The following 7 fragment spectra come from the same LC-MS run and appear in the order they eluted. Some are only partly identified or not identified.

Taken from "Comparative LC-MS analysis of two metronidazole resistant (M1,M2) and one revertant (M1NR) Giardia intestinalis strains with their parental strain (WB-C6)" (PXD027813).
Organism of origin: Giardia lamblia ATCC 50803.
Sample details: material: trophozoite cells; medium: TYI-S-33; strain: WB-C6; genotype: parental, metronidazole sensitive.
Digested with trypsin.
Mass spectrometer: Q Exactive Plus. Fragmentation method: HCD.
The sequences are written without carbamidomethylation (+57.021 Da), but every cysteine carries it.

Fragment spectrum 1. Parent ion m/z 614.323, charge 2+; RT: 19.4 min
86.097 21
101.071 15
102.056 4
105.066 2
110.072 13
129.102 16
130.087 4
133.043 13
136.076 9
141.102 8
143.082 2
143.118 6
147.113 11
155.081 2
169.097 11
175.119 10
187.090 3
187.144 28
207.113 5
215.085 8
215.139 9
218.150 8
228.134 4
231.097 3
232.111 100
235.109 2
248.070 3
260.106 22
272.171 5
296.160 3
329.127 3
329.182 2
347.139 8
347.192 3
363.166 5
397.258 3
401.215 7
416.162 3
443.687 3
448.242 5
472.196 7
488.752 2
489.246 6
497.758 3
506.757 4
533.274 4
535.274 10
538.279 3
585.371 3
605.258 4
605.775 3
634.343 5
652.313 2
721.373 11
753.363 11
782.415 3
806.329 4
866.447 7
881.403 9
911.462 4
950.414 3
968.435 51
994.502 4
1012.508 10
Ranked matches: {"TLTEQQEHLK as its M+1 isotope": "likely"}
Peak labels: 86.097 imm(L/I); 101.071 imm(Q); 102.056 imm(E); 110.072 imm(H); 129.102 y1-18; 130.087 y1-17; 147.113 y1; 187.144 a2; 215.139 b2; 397.258 y3; 497.758 y8-18^2; 506.757 y8^2; 782.415 y6; 911.462 y7; 950.414 b8-17; 994.502 y8-18; 1012.508 y8

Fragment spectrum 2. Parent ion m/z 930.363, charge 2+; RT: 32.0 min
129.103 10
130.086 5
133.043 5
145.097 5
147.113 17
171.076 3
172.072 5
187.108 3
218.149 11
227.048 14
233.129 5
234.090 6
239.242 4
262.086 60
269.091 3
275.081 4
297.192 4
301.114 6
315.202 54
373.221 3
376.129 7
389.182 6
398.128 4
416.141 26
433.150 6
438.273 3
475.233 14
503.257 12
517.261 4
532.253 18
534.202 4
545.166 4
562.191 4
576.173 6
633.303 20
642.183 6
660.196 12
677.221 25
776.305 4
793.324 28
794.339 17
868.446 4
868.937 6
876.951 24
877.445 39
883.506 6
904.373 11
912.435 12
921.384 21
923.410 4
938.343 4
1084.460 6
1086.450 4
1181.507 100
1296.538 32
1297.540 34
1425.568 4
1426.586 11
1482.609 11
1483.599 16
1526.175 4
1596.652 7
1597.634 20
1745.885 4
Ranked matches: {"TCNGEDPYQCTGCPAK as its M+2 isotope": "near certain"}
Theoretical neutral mass: 1856.7128 Da
Cleavages seen: 14 of 15
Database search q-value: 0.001
Organism: Giardia intestinalis
Peak labels: 129.103 y1-18; 130.086 y1-17; 133.043 imm(C(cam)); 147.113 y1; 172.072 internal NG; 218.149 y2; 234.090 a2; 262.086 b2; 275.081 internal CN; 297.192 y3-18; 301.114 internal NGE; 315.202 y3; 376.129 b3; 389.182 internal PYQ; 416.141 internal NGED; 433.150 b4; 475.233 y4; 532.253 y5; 545.166 b5-17; 562.191 b5; 633.303 y6; 660.196 b6-17; 677.221 b6; 776.305 y7-17; 793.324 y7; 904.373 y8-17; 921.384 y8; 1084.460 y9; 1181.507 y10; 1296.538 y11; 1297.540 y11 iso1; 1425.568 y12; 1482.609 y13; 1596.652 y14

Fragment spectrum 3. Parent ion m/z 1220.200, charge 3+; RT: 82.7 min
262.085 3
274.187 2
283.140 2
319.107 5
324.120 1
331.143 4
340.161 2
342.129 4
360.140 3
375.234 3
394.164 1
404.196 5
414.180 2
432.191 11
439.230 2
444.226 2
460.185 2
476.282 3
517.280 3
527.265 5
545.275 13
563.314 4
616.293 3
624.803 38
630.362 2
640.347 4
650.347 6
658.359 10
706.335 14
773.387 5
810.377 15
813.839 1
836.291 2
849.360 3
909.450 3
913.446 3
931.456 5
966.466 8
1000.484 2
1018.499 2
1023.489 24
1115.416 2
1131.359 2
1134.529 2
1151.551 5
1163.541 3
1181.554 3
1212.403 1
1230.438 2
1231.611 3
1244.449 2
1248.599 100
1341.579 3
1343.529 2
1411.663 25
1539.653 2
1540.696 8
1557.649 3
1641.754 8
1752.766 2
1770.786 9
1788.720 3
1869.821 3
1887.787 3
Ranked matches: {"TCGLIIDGTSYCSECAVETEYPQGGVCSSTTVR as its M+1 isotope": "near certain"}
Theoretical neutral mass: 3656.5739 Da
Cleavages seen: 26 of 32
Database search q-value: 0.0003
Organism: Giardia intestinalis
Peak labels: 262.085 b2; 274.187 y2; 283.140 internal PQG; 319.107 b3; 331.143 internal CGL; 340.161 internal PQGG; 342.129 internal ETE-18; 360.140 internal ETE; 375.234 y3; 404.196 a4; 414.180 b4-18; 432.191 b4; 439.230 internal PQGGV; 444.226 internal CGLI; 460.185 internal ECAV; 476.282 y4; 517.280 a5; 527.265 b5-18; 545.275 b5; 563.314 y5; 616.293 y12-17^2; 624.803 y12^2; 630.362 a6; 640.347 b6-18; 650.347 y6; 658.359 b6; 706.335 y13^2; 773.387 b7; 810.377 y7; 909.450 y8; 913.446 b9-18; 931.456 b9; 966.466 y9; 1000.484 b10-18; 1023.489 y10; 1134.529 y11-17; 1151.551 y11; 1163.541 b11-18; 1181.554 b11; 1248.599 y12; 1341.579 b12; 1411.663 y13; 1539.653 b14-18; 1540.696 y14; 1557.649 b14; 1641.754 y15; 1770.786 y16; 1788.720 b16; 1887.787 b17

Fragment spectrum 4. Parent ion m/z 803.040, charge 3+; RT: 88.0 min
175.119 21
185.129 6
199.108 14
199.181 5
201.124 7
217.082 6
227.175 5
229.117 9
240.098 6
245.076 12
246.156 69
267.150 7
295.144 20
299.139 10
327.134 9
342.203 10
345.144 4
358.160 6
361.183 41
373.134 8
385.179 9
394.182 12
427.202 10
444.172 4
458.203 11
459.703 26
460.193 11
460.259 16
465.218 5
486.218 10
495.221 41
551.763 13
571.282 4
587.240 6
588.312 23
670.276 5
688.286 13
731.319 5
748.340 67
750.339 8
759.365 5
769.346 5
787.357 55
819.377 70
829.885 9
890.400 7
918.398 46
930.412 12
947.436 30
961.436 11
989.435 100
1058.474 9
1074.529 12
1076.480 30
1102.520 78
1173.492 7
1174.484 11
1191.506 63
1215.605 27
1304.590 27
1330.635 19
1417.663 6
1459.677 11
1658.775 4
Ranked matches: {"RGDEETVMALLDEQACQVDAR as its M+1 isotope": "near certain"}
Theoretical neutral mass: 2405.0951 Da
Cleavages seen: 16 of 20
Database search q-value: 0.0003
Organism: Giardia intestinalis
Peak labels: 175.119 y1; 185.129 internal AL; 199.181 internal LL-28; 201.124 internal TV; 217.082 internal DE-28; 227.175 internal LL; 229.117 internal LD; 245.076 internal DE; 246.156 y2; 342.203 internal LLD; 358.160 internal LDE; 361.183 y3; 373.134 internal DEQ; 385.179 b7-18^2; 394.182 b7^2; 444.172 internal DEQA; 458.203 b4; 459.703 b8^2; 465.218 y8-18^2; 486.218 b9-18^2; 495.221 b9^2; 551.763 b10^2; 571.282 y5-17; 587.240 b5; 588.312 y5; 670.276 b6-18; 688.286 b6; 731.319 y6-17; 748.340 y6; 759.365 a7; 769.346 b7-18; 787.357 b7; 819.377 y7; 829.885 b15^2; 890.400 a8; 918.398 b8; 930.412 y8-17; 947.436 y8; 961.436 a9; 989.435 b9; 1058.474 y9-18; 1074.529 a10; 1076.480 y9; 1102.520 b10; 1173.492 y10-18; 1174.484 y10-17; 1191.506 y10; 1215.605 b11; 1304.590 y11; 1330.635 b12; 1417.663 y12; 1459.677 b13; 1658.775 b15

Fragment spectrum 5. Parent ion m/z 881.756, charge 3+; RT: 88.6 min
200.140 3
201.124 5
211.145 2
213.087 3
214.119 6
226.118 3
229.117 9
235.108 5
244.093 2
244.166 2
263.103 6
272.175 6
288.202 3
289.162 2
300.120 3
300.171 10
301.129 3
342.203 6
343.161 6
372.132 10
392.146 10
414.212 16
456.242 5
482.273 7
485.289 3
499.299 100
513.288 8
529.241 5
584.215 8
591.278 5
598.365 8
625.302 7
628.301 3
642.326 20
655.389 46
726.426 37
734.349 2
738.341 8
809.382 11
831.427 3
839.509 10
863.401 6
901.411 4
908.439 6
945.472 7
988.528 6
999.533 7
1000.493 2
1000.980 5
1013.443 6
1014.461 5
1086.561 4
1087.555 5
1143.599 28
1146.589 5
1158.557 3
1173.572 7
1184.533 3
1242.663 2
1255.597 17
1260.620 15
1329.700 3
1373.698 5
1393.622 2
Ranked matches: {"IWNVEPCNPDSSVGSCLAGVPLNR as its M+2 isotope": "near certain"}
Theoretical neutral mass: 2640.2425 Da
Cleavages seen: 16 of 23
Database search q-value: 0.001
Organism: Giardia intestinalis
Peak labels: 201.124 internal VE-28; 211.145 internal PL; 213.087 internal PD; 214.119 internal NV; 229.117 internal VE; 272.175 a2; 289.162 y2; 300.120 internal PDS; 300.171 b2; 301.129 internal WN; 343.161 internal NVE; 372.132 internal PCN; 414.212 b3; 482.273 y4-17; 485.289 a4; 499.299 y4; 513.288 b4; 529.241 internal WNVE; 584.215 internal PCNPD; 598.365 y5; 625.302 b5-17; 642.326 b5; 655.389 y6; 726.426 y7; 839.509 y8; 863.401 y17-17^2; 999.533 y9; 1013.443 b8; 1086.561 y10; 1143.599 y11; 1242.663 y12; 1255.597 y23-18^2; 1329.700 y13

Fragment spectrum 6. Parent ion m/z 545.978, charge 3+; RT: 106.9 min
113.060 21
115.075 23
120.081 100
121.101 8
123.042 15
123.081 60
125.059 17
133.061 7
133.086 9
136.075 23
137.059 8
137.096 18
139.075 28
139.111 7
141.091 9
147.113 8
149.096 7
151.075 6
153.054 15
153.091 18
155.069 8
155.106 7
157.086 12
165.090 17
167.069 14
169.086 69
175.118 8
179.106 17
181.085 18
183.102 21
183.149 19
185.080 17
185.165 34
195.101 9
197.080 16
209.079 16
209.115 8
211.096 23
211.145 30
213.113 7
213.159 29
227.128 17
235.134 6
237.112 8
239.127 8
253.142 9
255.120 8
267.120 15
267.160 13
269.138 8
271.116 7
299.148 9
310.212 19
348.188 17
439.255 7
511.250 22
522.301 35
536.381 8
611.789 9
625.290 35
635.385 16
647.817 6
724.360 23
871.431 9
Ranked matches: {"VLLPLVEFVNYNSK as its M+1 isotope": "near certain"}
Theoretical neutral mass: 1633.9079 Da
Cleavages seen: 8 of 13
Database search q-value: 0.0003
Organism: Giardia intestinalis
Peak labels: 120.081 imm(F); 136.075 imm(Y); 147.113 y1; 185.165 a2; 213.159 b2; 310.212 internal PLV; 348.188 y3; 439.255 internal PLVE; 511.250 y4; 536.381 b5; 625.290 y5; 724.360 y6; 871.431 y7

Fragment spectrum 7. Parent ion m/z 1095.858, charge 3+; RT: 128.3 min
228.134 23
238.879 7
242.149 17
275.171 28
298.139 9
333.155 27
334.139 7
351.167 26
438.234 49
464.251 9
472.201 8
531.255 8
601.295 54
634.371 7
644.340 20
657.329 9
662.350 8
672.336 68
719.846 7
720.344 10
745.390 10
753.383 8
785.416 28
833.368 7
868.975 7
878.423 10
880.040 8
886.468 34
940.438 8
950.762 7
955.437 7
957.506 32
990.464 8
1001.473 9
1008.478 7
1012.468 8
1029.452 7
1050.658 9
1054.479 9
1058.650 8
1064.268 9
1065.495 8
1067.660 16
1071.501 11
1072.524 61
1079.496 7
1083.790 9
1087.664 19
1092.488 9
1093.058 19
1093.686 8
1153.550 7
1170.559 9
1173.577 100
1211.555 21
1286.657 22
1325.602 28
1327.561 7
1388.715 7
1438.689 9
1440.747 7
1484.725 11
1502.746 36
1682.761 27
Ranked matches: {"VGFSGTLTDEGFNLEDVDTLTDATLAYYGAK as its M+2 isotope": "near certain"}
Theoretical neutral mass: 3282.5456 Da
Cleavages seen: 17 of 30
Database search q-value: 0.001
Organism: Giardia intestinalis
Peak labels: 228.134 internal NL; 275.171 y3; 334.139 internal EGF; 438.234 y4; 472.201 internal NLED; 531.255 b6-18; 601.295 y5; 644.340 b7-18; 662.350 b7; 672.336 y6; 745.390 b8-18; 785.416 y7; 878.423 b9; 886.468 y8; 957.506 y9; 1072.524 y10; 1173.577 y11; 1211.555 b12; 1286.657 y12; 1325.602 b13; 1438.689 b14; 1484.725 y14-18; 1502.746 y14; 1682.761 b16